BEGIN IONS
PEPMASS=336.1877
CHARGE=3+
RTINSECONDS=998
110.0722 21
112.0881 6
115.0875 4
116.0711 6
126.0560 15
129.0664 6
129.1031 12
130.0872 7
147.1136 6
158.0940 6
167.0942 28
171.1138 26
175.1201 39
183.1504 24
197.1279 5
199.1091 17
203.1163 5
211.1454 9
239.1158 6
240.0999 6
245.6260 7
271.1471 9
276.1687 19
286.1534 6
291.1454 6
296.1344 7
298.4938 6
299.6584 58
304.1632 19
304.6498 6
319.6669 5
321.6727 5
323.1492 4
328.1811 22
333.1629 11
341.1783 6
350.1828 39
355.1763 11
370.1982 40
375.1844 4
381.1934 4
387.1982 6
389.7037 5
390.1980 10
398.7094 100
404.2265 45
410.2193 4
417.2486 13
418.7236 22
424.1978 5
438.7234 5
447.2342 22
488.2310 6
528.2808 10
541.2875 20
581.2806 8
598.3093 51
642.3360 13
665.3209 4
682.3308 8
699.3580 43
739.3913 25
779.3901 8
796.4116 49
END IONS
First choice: IPPTH[Carbamidomethyl]QTR
Est. probability: 75%
Other contenders: -
Explained peaks: 398.7094 = y6^2, 299.6584 = y4^2, 598.3093 = y4, 796.4116 = y6, 404.2265 = y3, 699.3580 = y5, 175.1201 = y1, 350.1828 = y5^2, 171.1138 = int PT-28, 183.1504 = a2, 447.2342 = y7^2, 110.0722 = Imm-H, 276.1687 = y2, 199.1091 = int PT, 390.1980 = y6-17^2, 211.1454 = b2, 682.3308 = y5-17, 779.3901 = y6-17, 581.2806 = y4-17, 341.1783 = y5-18^2, 112.0881 = Imm-R-17, 158.0940 = y1-17, 387.1982 = y3-17, 291.1454 = y4-17^2, 298.4938 = y7^3, 389.7037 = y6-18^2, 438.7234 = y7-17^2, 424.1978 = int TH[Carbamidomethyl]Q, 323.1492 = int H[Carbamidomethyl]Q

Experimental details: The sample was prepared from Bombyx mori. The sample was digested using trypsin. For these measurements the instrument was Orbitrap Exploris 480 and fragmentation was done by HCD.